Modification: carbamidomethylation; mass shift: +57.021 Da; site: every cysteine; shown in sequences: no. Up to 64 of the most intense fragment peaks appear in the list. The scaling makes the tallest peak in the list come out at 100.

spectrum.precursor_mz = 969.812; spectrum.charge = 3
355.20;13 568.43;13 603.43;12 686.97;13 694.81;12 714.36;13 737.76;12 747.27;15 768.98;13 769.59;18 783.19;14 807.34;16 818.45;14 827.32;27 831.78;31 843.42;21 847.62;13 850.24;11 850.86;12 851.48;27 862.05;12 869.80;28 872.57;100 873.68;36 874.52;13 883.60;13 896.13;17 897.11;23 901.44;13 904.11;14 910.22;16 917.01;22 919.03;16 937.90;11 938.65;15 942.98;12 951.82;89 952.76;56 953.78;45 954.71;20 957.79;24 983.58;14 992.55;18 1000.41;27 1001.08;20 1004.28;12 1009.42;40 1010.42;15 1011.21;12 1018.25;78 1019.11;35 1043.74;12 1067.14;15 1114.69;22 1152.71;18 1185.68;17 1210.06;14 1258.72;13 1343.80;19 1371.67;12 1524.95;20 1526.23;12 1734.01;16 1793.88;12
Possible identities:
- IGSN(deam)LYRESLNSGTASAANQPGDGGTGALK, 55%
- IGSNLYRESLN(deam)SGTASAANQPGDGGTGALK, 20%
- something unlisted, 25%
The peaks do not settle the modification site.
Measured neutral mass: 2906.414 Da
Peak assignments, taking the likeliest candidate:
- 355.20: b_4-H2O
- 603.43: y_7
- 783.19: b_15++
- 862.05: b_17++
- 872.57: y_10
- 873.68: y_10 isotope
- 983.58: y_11-NH3
- 1000.41: y_11
- 1018.25: b_20++
- 1067.14: b_21++
- 1114.69: y_12
- 1185.68: y_13
- 1210.06: b_25++
- 1343.80: y_15
- 1793.88: b_18

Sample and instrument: organism=Bacillus subtilis subsp. subtilis str. 168. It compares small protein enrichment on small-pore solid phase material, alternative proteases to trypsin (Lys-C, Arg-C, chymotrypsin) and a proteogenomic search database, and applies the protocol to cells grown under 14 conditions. The sample: strain: 168 trp+; material: cells (intracellular proteins); extract: Lys-C digest; method: LTQ Orbitrap Elite, CID. Digestion: trypsin. Fragmentation by CID. Fragments were measured at unit resolution, so match them within 0.5 m/z.